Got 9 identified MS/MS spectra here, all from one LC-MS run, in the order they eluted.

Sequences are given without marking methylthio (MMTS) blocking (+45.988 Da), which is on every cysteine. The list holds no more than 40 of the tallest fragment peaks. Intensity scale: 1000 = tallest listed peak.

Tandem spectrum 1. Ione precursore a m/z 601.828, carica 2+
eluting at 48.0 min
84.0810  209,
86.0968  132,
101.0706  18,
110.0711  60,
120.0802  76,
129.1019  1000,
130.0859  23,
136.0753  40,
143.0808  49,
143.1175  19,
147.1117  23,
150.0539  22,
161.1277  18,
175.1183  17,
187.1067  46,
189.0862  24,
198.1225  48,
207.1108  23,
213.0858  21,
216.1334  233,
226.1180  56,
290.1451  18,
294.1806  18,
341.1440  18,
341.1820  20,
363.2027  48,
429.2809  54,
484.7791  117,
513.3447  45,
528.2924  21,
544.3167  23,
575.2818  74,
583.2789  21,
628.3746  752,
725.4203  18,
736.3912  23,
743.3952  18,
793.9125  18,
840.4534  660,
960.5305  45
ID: FSKPDPLKRD
Est. probability: 99%
Modified residues: none
Formula: C54H87N15O16
Explained intensity: 59%
Protein: Phosphatidylinositol-3-phosphatase SAC1 (SAC1, P32368)
Taxon: Saccharomyces cerevisiae
Ions assigned:
84.0810  Imm-K-NH3
86.0968  Imm-L/I
120.0802  Imm-F
198.1225  internal SK-H2O
207.1108  a2
213.0858  internal PD
216.1334  internal SK
290.1451  y2
341.1820  internal KPD
363.2027  b3
484.7791  y8^2
528.2924  y9^2
575.2818  b5
628.3746  y5
743.3952  y6
840.4534  y7

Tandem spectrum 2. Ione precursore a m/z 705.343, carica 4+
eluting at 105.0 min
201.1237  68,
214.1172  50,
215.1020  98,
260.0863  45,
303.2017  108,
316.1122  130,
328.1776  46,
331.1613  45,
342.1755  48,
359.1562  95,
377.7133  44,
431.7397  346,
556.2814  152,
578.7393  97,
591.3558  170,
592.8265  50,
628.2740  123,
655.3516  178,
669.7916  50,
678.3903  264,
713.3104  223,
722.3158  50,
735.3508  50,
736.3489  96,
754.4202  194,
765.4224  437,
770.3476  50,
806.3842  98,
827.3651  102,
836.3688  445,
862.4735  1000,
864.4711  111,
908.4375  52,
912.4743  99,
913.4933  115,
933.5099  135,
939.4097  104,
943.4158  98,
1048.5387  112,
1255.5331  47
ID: TLGHDHGDHGEVTSIDVDAPSSGFVIR
Est. probability: 90%
Modified residues: none
Formula: C120H184N36O43
Explained intensity: 66%
Protein: Zinc-regulated transporter 2 (ZRT2, Q12436)
Taxon: Saccharomyces cerevisiae
Ions assigned:
201.1237  internal VT
215.1020  internal DV
431.7397  y8^2
578.7393  b11^2
591.3558  y5
628.2740  b12^2
669.7916  b13-H2O^2
678.3903  y6
713.3104  b14-H2O^2
722.3158  b14^2
765.4224  y7
827.3651  b16-H2O^2
836.3688  b16^2
862.4735  y8
933.5099  y9
943.4158  b18^2
1048.5387  y10
1255.5331  b12

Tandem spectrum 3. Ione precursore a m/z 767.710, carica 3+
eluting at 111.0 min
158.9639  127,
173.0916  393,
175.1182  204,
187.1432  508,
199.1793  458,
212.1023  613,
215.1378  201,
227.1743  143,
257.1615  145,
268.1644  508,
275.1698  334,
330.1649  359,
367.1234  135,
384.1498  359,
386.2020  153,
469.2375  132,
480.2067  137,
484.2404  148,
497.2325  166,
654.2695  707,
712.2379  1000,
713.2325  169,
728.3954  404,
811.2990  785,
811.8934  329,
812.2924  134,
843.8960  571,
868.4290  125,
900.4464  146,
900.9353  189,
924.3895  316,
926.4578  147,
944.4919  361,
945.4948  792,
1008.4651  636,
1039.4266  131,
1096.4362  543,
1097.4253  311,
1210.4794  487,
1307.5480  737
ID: ATLTDLPERWENM(ox)PNLEQK
Est. probability: 90%
Modified residues: oxidation on M13
Formula: C99H157N27O34S
Explained intensity: 29%
Protein: Cytochrome c oxidase subunit 5B, mitochondrial (COX5B, P00425)
Taxon: Saccharomyces cerevisiae
Ions assigned:
173.0916  b2
257.1615  y2-H2O
268.1644  b3-H2O
275.1698  y2
330.1649  internal LTD
386.2020  y3-H2O
484.2404  b5-H2O
728.3954  y6
811.8934  y13-CH4SO^2
843.8960  y13^2
900.4464  y14^2
1008.4651  y16^2

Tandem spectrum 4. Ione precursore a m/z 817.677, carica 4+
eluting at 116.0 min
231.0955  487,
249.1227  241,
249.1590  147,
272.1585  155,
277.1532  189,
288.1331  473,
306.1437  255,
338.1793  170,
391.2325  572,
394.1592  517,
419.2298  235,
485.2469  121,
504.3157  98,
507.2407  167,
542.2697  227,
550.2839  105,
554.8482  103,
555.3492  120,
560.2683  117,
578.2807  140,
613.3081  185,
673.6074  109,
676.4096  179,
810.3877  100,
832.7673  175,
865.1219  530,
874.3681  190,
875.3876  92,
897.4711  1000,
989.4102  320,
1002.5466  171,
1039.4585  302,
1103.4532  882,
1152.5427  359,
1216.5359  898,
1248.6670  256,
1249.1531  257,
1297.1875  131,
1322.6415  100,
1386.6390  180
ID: TEYLAPPPLSEEQASSTDKDLQRPVAAVVR
Est. probability: 90%
Modified residues: none
Formula: C142H231N39O49
Explained intensity: 34%
Protein: Protein RCR2 (RCR2, Q03446)
Taxon: Saccharomyces cerevisiae
Ions assigned:
231.0955  b2
394.1592  b3
507.2407  b4
550.2839  a5
554.8482  y10^2
555.3492  y10^2 isotope
560.2683  b5-H2O
578.2807  b5
676.4096  y12^2
832.7673  y23^3
865.1219  y24^3
897.4711  y25^3
1297.1875  y24^2

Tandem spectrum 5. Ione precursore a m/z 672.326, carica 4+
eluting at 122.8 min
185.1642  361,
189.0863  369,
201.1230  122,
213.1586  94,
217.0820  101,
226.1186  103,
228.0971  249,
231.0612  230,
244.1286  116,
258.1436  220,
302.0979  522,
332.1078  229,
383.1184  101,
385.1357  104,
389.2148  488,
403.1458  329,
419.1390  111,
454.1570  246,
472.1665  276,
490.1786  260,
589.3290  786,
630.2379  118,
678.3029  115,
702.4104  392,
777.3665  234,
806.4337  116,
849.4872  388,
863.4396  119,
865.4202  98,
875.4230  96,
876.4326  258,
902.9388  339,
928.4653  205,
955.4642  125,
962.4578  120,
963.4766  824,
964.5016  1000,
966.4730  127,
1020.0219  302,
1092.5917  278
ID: GTSTDDAIAEDKENFKDFLSINQK
Est. probability: 90%
Modified residues: none
Formula: C115H180N30O44
Explained intensity: 68%
Protein: Protein EMP47 (EMP47, P43555)
Taxon: Saccharomyces cerevisiae
Ions assigned:
189.0863  internal TS
201.1230  internal LS
217.0820  internal TD
228.0971  b3-H2O
231.0612  internal DD
244.1286  internal DK
258.1436  y2-NH3
302.0979  internal DDA
332.1078  internal TDD
389.2148  y3
403.1458  internal TDDA
419.1390  internal STDD
589.3290  y5
630.2379  b7-H2O
702.4104  y6
849.4872  y7
863.4396  y14^2
963.4766  y16^2
964.5016  y8
1020.0219  y17^2
1092.5917  y9

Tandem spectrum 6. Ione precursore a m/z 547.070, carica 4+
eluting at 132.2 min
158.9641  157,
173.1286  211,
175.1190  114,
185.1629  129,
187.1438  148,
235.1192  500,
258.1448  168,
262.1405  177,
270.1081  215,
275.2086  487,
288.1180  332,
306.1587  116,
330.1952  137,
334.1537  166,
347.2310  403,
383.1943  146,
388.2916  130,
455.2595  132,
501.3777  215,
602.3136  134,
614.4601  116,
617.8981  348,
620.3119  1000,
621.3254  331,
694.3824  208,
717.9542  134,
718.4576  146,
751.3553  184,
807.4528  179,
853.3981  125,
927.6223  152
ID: HPLTGGGMTVGLHDVVLLIKK
Est. probability: 90%
Modified residues: none
Formula: C99H169N27O26S
Explained intensity: 52%
Protein: Squalene epoxidase ERG1 (ERG1, P32476)
Taxon: Saccharomyces cerevisiae
Ions assigned:
235.1192  b2
258.1448  internal TVG
275.2086  y2
330.1952  b3-H2O
388.2916  y3
501.3777  y4
614.4601  y5
617.8981  y11^2
620.3119  b7
717.9542  y13^2
718.4576  y13^2 isotope
751.3553  b8
927.6223  y8

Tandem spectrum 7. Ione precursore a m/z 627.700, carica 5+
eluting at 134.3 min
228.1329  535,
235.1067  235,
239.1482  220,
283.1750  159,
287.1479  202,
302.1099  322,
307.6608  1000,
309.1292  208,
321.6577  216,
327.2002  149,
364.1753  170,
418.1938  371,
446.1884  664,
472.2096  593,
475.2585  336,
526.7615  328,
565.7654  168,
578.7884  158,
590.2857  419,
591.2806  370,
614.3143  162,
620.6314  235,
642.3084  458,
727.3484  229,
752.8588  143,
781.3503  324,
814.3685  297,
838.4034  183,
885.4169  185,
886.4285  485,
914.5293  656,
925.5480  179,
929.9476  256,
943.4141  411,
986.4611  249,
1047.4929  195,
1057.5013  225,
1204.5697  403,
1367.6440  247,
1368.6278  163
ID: GHNHPVWDVSFSPLGHYFATASHDQTAR
Est. probability: 99%
Modified residues: none
Formula: C141H196N42O41
Explained intensity: 64%
Protein: SAGA complex/transcription factor TFIID complex subunit TAF5 (TAF5, P38129)
Taxon: Saccharomyces cerevisiae
Ions assigned:
235.1067  internal SF
302.1099  internal WD
309.1292  b3
321.6577  b6^2
364.1753  y6^2
418.1938  a4
446.1884  b4
472.2096  b8^2
475.2585  y4
590.2857  y5
591.2806  y16^3
614.3143  a6
642.3084  b6
727.3484  y6
752.8588  y13^2
781.3503  y14^2
814.3685  y7
885.4169  y8
886.4285  y16^2
929.9476  y17^2
943.4141  b8
986.4611  y9
1057.5013  y10
1204.5697  y11
1367.6440  y12

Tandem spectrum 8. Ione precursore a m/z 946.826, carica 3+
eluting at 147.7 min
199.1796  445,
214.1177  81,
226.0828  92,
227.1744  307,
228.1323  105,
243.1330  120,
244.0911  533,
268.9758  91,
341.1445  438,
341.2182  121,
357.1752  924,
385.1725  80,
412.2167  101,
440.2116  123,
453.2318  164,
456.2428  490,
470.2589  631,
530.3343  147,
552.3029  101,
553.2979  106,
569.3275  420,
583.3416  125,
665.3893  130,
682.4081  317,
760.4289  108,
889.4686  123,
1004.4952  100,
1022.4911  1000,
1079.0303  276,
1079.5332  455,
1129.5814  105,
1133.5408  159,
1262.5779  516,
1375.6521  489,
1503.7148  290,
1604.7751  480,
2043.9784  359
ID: LINELVIPENVTQLEEDETEKNLR
Est. probability: 99%
Modified residues: none
Formula: C122H204N32O45
Explained intensity: 91%
Protein: Nucleolar complex protein 4 (NOC4, Q06512)
Taxon: Saccharomyces cerevisiae
Ions assigned:
199.1796  a2
214.1177  internal NV
226.0828  internal NE-H2O
227.1744  b2
228.1323  internal IN
243.1330  internal EL
244.0911  internal NE
341.1445  internal PEN
341.2182  b3
357.1752  internal INE
440.2116  internal PENV
453.2318  b4-NH3
456.2428  internal NELV
470.2589  b4
530.3343  y4
583.3416  b5
665.3893  b6-NH3
682.4081  b6
760.4289  y6
889.4686  y7
1004.4952  y8
1022.4911  y17^2
1079.0303  y18^2
1079.5332  y18^2 isotope
1133.5408  y9
1262.5779  y10
1375.6521  y11
1503.7148  y12
1604.7751  y13
2043.9784  y17

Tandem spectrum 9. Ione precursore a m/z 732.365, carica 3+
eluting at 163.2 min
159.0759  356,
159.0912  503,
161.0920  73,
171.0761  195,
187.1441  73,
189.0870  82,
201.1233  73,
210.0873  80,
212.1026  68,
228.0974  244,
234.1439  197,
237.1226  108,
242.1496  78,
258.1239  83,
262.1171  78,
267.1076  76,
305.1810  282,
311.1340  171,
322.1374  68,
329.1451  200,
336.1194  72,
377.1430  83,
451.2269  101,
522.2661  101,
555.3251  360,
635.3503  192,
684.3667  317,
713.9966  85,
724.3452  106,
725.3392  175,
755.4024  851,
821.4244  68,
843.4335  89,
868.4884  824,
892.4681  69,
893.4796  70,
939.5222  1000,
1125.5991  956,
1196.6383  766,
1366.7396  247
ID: GTSTYDGFGLAWAIAEHIASK
Est. probability: 99%
Modified residues: none
Formula: C100H147N25O31
Explained intensity: 85%
Protein: DNA mismatch repair protein MSH2 (MSH2, P25847)
Taxon: Saccharomyces cerevisiae
Ions assigned:
159.0759  b2
159.0912  Imm-W
161.0920  internal TS-CO
171.0761  internal TS-H2O
189.0870  internal TS
201.1233  y4-NH3^2
228.0974  b3-H2O
234.1439  y2
242.1496  internal GLA
258.1239  internal AW
262.1171  internal GFG
267.1076  internal EH
305.1810  y3
329.1451  b4-H2O
336.1194  internal YDG
377.1430  internal DGFG
451.2269  internal IAEH
555.3251  y5
684.3667  y6
755.4024  y7
843.4335  y16^2
868.4884  y8
939.5222  y9
1125.5991  y10
1196.6383  y11
1366.7396  y13

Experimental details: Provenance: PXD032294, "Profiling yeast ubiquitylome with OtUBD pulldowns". Sample: Saccharomyces cerevisiae. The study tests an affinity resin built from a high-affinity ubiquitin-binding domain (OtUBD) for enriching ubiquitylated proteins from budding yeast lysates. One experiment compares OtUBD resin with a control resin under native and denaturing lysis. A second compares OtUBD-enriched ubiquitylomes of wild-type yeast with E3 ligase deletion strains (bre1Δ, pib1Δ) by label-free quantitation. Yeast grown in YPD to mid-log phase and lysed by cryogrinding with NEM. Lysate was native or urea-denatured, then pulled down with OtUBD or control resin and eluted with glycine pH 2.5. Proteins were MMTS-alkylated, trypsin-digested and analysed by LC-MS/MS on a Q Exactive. Sample details: material: whole cell lysate, affinity pulldown eluate; medium: YPD; time: mid-exponential phase. Protease for the digest: trypsin. The mass spectrometer was Q Exactive.